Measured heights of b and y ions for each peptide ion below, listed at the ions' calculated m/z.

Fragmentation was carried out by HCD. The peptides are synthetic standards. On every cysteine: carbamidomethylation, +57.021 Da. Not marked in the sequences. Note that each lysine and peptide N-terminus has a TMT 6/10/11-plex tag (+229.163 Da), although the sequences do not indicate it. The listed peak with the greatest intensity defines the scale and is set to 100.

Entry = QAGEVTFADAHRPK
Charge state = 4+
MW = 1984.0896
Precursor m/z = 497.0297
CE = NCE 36
      m/z intensité attribution
=============================
  120.081        23 immonium F
  315.218         2      y3²⁺
  358.229        13        b1
  376.276         7        y1
  383.748         5      y4²⁺
  390.891         2      y8³⁺
  419.266        49      y5²⁺
  429.266        17        b2
  473.328        21        y2
  476.780        31      y6²⁺
  486.287        28        b3
  512.298        78      y7²⁺
  585.833        87      y8²⁺
  615.330       100        b4
  636.357        87      y9²⁺
  685.891        11     y10²⁺
  714.398        21        b5
  766.489         1        y4
  815.446         9        b6
END

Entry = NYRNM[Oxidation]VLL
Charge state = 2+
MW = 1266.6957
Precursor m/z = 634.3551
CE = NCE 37
      m/z intensité attribution
=============================
  132.102        28        y1
  245.186       100        y2
  344.213        53        b1
  389.214        83      b4²⁺
  462.732        72      b5²⁺
  507.276        38        b2
  512.266        55      b6²⁺
  568.808        53      b7²⁺
  663.378         9        b3
  777.421         8        b4
  924.456        13        b5
 1023.524         8        b6
END

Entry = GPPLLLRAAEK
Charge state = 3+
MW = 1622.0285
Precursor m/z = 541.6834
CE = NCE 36
      m/z intensité attribution
=============================
  253.163        20      y2²⁺
  287.192        56        b1
  288.681         2      y3²⁺
  324.200         3      y4²⁺
  376.276        50        y1
  384.244        21        b2
  402.250         7      y5²⁺
  458.793         7      y6²⁺
  481.297         1        b3
  488.829        43      b7²⁺
  505.318        40        y2
  515.335         5      y7²⁺
  524.347         5      b8²⁺
  559.866         5      b9²⁺
  571.877         4      y8²⁺
  576.355        56        y3
  594.381       100        b4
  620.403        16      y9²⁺
  624.387        25     b10²⁺
  647.393        93        y4
  668.929        56     y10²⁺
  707.465        87        b5
  803.494         3        y5
  820.549        17        b6
  916.578         2        y6
 1239.799         6        y9
END